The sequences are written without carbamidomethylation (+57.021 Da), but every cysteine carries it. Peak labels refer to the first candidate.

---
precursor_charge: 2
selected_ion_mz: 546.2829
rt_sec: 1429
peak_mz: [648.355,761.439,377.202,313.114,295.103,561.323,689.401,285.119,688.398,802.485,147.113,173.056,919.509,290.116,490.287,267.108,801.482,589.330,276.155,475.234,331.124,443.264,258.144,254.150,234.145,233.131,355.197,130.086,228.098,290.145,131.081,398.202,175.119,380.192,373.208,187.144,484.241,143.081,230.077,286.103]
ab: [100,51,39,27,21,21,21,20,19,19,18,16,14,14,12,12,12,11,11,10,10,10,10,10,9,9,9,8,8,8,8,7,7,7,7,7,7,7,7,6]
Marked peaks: 130.086 (y1-NH3); 147.113 (y1); 173.056 (b2); 230.077 (b3); 258.144 (y2-H2O); 276.155 (y2); 313.114 (b4-H2O); 331.124 (b4); 373.208 (internal TISA); 377.202 (y3); 490.287 (y4); 561.323 (y5); 648.355 (y6); 761.439 (y7); 919.509 (y9)
Interpretation: GDGTISAITEK
Est. probability: 99%
Other possibilities: none
Monoisotopic mass: 1090.5506 Da | Intensity explained: 56% | Bond coverage: 9 of 10 | Protein match: Sodium- and chloride-dependent GABA transporter 3 (Slc6a11, P31650) | Position in protein: 613-623 | Order not shown by the fragments: G1-D2
Apparently also in the isolation window: AAM[Oxidation]IVNQLSK (2+), giving 143.081 (b2); 234.145 (y2); 290.116 (b3); 589.330 (y5); 688.398 (y6); 801.482 (y7)

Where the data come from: Sampled organism(s): Mus musculus. The study identifies PSD95-associated proteins in excitatory versus inhibitory neurons of mouse brain. A Cre-dependent PSD95-GFP knock-in was expressed in CaMKII-positive excitatory or vGAT-positive inhibitory neurons, and PSD95 complexes were pulled down with a GFP nanobody for proteomic analysis. Recorded for this sample: genotype: PSD95-GFP knock-in, Cre in CaMKII excitatory neurons; neuron type: excitatory; extract: GFP nanobody pull-down of PSD95 complexes. The enzyme used for digestion was trypsin. Instrument: LTQ (fragmentation by HCD).